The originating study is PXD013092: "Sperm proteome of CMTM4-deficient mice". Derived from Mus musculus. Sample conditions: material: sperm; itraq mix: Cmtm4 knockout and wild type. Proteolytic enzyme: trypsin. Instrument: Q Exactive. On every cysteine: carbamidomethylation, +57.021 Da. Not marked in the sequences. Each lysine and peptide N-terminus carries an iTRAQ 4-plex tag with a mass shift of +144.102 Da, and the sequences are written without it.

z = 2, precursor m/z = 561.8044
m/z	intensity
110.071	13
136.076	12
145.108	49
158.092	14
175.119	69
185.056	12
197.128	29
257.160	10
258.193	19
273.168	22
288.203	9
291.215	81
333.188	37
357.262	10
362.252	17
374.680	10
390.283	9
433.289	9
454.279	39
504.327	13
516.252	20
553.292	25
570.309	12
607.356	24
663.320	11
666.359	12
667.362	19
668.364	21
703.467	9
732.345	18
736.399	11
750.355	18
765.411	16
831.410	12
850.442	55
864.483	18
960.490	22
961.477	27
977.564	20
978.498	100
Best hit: QNEFSVVR 99%
PTMs: only the fixed ones
Chemical formula: C46[13C]3H79N14[15N]O15
Calculated monoisotopic mass: 1121.5951 Da
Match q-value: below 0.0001
Taxon: Mus musculus
Neutral mass: 1121.594 Da
Order not fixed by the main ion series: none
Matched peaks: 175.119 (y1) | 607.356 (y5) | 736.399 (y6) | 850.442 (y7) | 273.168 (b1) | 516.252 (b3) | 663.320 (b4) | 750.355 (b5) | 158.092 (y1-NH3) | 257.160 (y2-NH3) | 732.345 (b5-H2O) | 831.410 (b6-H2O) | 553.292 (prec-NH3++) | 145.108 (tag ion)